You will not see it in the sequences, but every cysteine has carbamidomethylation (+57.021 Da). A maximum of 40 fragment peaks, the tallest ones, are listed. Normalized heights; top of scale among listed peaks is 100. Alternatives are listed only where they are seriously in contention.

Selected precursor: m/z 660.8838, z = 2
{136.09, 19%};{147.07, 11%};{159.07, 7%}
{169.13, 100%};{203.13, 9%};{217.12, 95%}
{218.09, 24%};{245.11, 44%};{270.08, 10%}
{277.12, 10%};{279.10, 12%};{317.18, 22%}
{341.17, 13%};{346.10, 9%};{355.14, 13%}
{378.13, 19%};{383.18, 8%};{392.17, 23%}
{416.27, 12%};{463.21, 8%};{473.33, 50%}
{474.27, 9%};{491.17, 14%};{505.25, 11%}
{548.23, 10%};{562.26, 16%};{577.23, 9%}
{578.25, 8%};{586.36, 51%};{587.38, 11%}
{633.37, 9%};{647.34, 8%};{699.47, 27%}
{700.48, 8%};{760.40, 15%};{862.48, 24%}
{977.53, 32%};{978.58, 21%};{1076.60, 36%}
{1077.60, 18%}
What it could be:
1) LMVDYLIGVVAK (prob. 99%)
Mass error: +0.6 ppm
Matched intensity: 60%
Bond coverage: 10 of 11
Observed mass: 1319.753 Da
Peaks accounted for: 147.07 -> y1 +K | 218.09 -> y2 +A | 317.18 -> y3 +V | 416.27 -> y4 +V | 473.33 -> y5 +G | 586.36 -> y6 +I | 699.47 -> y7 +L | 862.48 -> y8 +Y | 977.53 -> y9 +D | 1076.60 -> y10 +V | 245.11 -> b2 +LM | 217.12 -> a2 | 136.09 -> Imm-Y | 474.27 -> y5 isotope | 587.38 -> y6 isotope | 700.48 -> y7 isotope | 978.58 -> y9 isotope | 1077.60 -> y10 isotope

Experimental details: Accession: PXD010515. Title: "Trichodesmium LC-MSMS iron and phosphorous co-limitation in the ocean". The sample under study is from Trichodesmium erythraeum IMS101. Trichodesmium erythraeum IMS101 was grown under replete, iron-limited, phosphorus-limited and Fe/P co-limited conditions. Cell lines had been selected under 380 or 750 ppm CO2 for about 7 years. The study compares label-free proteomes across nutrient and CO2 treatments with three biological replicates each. Sample conditions: strain: IMS101. The proteins underwent trypsin digestion. MS instrument: Orbitrap Fusion. MS2 resolution: low (0.5 m/z tolerance).